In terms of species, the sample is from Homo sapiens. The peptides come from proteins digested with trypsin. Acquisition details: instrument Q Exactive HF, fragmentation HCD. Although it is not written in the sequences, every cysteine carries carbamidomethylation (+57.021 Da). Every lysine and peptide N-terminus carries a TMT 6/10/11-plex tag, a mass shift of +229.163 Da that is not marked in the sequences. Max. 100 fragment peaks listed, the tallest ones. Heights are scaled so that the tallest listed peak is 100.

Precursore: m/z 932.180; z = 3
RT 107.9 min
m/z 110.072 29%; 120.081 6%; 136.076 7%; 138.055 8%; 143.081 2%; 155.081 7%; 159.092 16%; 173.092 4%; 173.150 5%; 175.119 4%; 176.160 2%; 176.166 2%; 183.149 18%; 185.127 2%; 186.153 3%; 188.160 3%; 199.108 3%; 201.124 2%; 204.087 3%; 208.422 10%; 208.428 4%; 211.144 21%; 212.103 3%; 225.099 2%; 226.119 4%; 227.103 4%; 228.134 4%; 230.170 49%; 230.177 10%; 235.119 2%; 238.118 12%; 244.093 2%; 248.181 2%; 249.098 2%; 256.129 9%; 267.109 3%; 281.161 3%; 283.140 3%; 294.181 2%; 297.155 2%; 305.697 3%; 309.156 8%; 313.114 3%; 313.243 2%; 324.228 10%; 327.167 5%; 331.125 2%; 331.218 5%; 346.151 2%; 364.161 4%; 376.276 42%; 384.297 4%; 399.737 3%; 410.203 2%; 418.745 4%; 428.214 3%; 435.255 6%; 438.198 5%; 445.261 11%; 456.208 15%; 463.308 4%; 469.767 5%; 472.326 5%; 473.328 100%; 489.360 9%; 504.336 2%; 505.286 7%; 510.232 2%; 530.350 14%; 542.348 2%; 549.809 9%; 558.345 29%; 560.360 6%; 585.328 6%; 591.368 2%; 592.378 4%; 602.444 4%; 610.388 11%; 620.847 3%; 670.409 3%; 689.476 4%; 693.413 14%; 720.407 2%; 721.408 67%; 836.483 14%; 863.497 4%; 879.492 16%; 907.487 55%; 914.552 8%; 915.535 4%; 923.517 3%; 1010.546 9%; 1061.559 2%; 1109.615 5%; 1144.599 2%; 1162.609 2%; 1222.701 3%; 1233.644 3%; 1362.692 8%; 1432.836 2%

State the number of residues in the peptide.
Peptide length = 21 residues.

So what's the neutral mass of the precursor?
Evaluating 3 × (m/z − 1.00728) gives 2793.518 Da.

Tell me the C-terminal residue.
The residue is lysine (K).

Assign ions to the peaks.
110.07 [imm H] | 136.08 [imm Y] | 155.08 [internal PG] | 159.09 [imm W] | 173.09 [internal TA] | 183.15 [internal PL-CO] | 199.11 [internal EP-CO] | 211.14 [internal PL] | 227.10 [internal EP] | 228.13 [internal NL] | 230.17 [whole tag] | 235.12 [internal HP] | 238.12 [internal PGT-H2O] | 249.10 [internal EH-H2O] | 256.13 [internal PGT] | 267.11 [internal EH] | 305.70 [y3^2] | 324.23 [internal PLL] | 327.17 [internal PGTA] | 331.22 [b1] | 346.15 [internal PEH-H2O] | 364.16 [internal PEH] | 376.28 [y1] | 418.75 [y5^2] | 445.26 [b2] | 456.21 [internal PGTAE] | 473.33 [y2] | 530.35 [a3] | 558.35 [b3] | 592.38 [y3-H2O] | 610.39 [y3] | 693.41 [a4] | 721.41 [b4] | 836.48 [y5] | 879.49 [a5] | 907.49 [b5] | 923.52 [y6] | 1010.55 [y7] | 1061.56 [b7] | 1109.62 [y8] | 1144.60 [b8-H2O] | 1162.61 [b8] | 1222.70 [y9] | 1233.64 [b9] | 1362.69 [b10] | 1432.84 [y11]

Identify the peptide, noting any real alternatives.
TNLYWPGTAEPLLVSSPEHPK
Estimated confidence: 99%
Lower-ranked matches: n/a